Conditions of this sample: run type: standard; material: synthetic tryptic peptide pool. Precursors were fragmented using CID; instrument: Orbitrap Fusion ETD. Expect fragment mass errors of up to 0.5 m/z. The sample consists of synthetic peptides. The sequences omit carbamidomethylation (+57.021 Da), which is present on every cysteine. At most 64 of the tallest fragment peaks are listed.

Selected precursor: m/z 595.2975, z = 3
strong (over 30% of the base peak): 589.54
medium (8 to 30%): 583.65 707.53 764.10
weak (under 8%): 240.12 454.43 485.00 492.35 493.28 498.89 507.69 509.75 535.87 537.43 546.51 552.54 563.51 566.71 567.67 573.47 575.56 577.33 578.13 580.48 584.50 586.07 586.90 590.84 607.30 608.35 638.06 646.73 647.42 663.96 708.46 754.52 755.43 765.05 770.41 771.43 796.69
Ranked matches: {"EQLSKQYHYDFGLR": "99%"}
Calculated mass: 1782.8689 Da
Error: +1.0 ppm
Matched intensity: 24%
Bond coverage: 7 of 13
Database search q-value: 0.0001
Neutral mass: 1782.871 Da
Stretches of unproven order: E1-Q2, K5-Y7, F11-R14
Marked peaks: y12++ at 764.10, y11++ at 707.53, y6 at 770.41, y4 at 492.35, b8-H2O++ at 498.89, y5 at 607.30, y12+++ at 509.75, y6 13C at 771.43, y9-H2O++ at 590.84, y10++ at 663.96, y7++ at 454.43, y4 13C at 493.28, y5 13C at 608.35